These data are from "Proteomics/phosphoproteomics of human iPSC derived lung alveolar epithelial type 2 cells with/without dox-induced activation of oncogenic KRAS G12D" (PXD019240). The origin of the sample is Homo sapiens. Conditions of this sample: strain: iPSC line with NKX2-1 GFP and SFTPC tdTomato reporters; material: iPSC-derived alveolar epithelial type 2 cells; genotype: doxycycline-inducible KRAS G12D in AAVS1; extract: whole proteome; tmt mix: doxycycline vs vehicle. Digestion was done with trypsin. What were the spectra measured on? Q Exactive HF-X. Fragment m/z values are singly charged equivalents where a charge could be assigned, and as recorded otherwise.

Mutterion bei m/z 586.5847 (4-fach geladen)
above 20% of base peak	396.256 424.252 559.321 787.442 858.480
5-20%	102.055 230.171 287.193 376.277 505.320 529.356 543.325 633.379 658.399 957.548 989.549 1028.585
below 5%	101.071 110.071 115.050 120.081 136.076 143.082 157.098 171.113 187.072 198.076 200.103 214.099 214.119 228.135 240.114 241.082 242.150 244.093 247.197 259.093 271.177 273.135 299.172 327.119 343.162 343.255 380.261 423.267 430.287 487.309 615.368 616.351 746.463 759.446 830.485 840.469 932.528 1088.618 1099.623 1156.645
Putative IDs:
- (+229.16)-LSVEEAVAAGVVGGEIQEK(+229.16) | 99%
Mods: a TMT 6/10/11-plex tag on the N-terminus and a TMT 6/10/11-plex tag on K19 | Mass error: -0.1 ppm | Intensity explained: 46% | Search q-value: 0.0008 | Organism: Homo sapiens | Measured neutral mass: 2342.310 Da | Stretches of unproven order: G14-E15
Peak annotations: immonium Q 101.071 | immonium E 102.055 | internal-AAG 200.103 | internal-VGG 214.119 | internal-AGV 228.135 | tag ion 230.171 | internal-AVA 242.150 | internal-GGE 244.093 | internal-VAAG 299.172 | internal-VGGE 343.162 | b1 343.255 | y1 376.277 | b2 430.287 | y2-H2O 487.309 | y2 505.320 | b3 529.356 | y3-H2O 615.368 | y3-NH3 616.351 | y3 633.379 | b4 658.399 | y4 746.463 | a5 759.446 | b5 787.442 | a6 830.485 | b6-H2O 840.469 | b6 858.480 | y6 932.528 | b7 957.548 | y7 989.549 | b8 1028.585 | y8 1088.618 | b9 1099.623 | b10 1156.645